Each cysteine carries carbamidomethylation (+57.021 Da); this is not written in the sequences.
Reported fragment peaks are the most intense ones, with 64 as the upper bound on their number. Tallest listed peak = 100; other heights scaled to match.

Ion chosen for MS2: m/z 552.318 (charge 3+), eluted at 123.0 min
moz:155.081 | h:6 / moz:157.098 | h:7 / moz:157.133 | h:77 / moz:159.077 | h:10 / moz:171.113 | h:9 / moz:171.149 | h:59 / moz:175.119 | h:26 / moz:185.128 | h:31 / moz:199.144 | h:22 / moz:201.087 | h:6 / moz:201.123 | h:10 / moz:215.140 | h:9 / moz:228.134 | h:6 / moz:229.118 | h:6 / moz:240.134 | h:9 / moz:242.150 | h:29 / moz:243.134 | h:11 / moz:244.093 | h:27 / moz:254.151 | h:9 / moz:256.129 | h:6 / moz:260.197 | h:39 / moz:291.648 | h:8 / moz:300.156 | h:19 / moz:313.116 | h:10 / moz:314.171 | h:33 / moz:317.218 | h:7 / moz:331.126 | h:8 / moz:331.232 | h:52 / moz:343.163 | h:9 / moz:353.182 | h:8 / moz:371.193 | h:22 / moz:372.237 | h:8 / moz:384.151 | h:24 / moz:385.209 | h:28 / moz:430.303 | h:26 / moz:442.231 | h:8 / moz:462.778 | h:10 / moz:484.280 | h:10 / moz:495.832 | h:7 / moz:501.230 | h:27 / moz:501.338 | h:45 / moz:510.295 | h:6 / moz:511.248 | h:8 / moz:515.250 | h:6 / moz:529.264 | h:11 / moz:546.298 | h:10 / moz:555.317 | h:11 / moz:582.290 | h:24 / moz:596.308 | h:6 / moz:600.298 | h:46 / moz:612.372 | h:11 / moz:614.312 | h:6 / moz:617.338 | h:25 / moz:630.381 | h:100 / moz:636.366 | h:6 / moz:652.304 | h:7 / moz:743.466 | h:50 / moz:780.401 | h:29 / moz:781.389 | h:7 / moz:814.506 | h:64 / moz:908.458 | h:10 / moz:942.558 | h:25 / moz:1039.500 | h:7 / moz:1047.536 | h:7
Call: VVDQSALQAIEAVALK (prob. 99%)
Explained intensity: 75% | Backbone bonds with an ion: 13 of 15 | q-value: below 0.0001 | Species: Ruegeria pomeroyi | Measured neutral mass: 1653.932 Da | Order taken from the database: L15-K16
Annotation: 630.381 [y6], 157.133 [internal-AL-CO], 814.506 [y8], 171.149 [a2], 331.232 [y3], 743.466 [y7], 600.298 [b6], 501.338 [y5], 260.197 [y2], 314.171 [b3], 185.128 [internal-AL], 242.150 [internal-LQ], 385.209 [internal-AIEA], 244.093 [internal-DQ], 430.303 [y4], 942.558 [y9], 582.290 [b6-H2O], 371.193 [internal-EAVA], 199.144 [b2], 300.156 [internal-EAV], 529.264 [b5], 612.372 [y6-H2O], 243.134 [internal-IE], 159.077 [internal-SA], 313.116 [internal-DQS-H2O], 462.778 [y9-H2O^2], 343.163 [internal-VDQ], 215.140 [internal-IE-CO], 171.113 [internal-AV], 372.237 [y7^2], 511.248 [b5-H2O], 442.231 [b4], 331.126 [internal-DQS], 201.087 [internal-EA]

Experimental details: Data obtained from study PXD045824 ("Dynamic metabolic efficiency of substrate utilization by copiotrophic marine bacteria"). The study's record names Alteromonas macleodii and Ruegeria pomeroyi DSS-3. Conditions of this sample: strain: DSS-3; material: cells; medium: acetate. Digestion: trypsin. For these measurements the instrument was Orbitrap Fusion.